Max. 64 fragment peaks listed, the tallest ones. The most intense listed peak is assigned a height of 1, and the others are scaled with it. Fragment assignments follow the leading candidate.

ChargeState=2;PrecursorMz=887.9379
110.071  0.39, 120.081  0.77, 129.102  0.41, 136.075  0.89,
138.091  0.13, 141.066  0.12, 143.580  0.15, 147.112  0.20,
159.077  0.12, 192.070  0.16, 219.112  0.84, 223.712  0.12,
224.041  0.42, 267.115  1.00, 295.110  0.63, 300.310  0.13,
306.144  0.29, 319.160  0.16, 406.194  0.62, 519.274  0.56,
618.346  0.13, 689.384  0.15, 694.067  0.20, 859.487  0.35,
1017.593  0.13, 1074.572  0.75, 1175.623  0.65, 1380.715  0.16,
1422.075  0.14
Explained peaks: y1 (147.11) | y3 (319.16) | y4 (406.19) | y5 (519.27) | y6 (618.35) | y7 (689.38) | y9 (859.49) | y12 (1074.57) | y13 (1175.62) | b2 (295.11) | y1-H2O (129.10) | a2 (267.12) | internal TG-H2O (141.07) | internal TG (159.08) | internal TGF (306.14) | imm. F (120.08) | imm. Y (136.08)
Proposed peptide: YMTGFTGSAGLAVISGDK (confidence 99%)
Chemical formula: C78H123N19O26S; Share of listed intensity explained: 72%; Backbone bonds with an ion: 10 of 17; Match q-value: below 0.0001; From protein: Uncharacterized peptidase YqhT (yqhT, P54518); Position in protein: 28-45; Stretches of unproven order: Y1-M2, T3-F5, G7-A9, G10-L11, G16-D17

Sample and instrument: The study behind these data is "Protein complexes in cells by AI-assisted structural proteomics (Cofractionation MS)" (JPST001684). The biological source of the sample is Bacillus subtilis subsp. subtilis str. 168. The sample: strain: 168. The protease used was trypsin. Mass spectrometer: Q Exactive.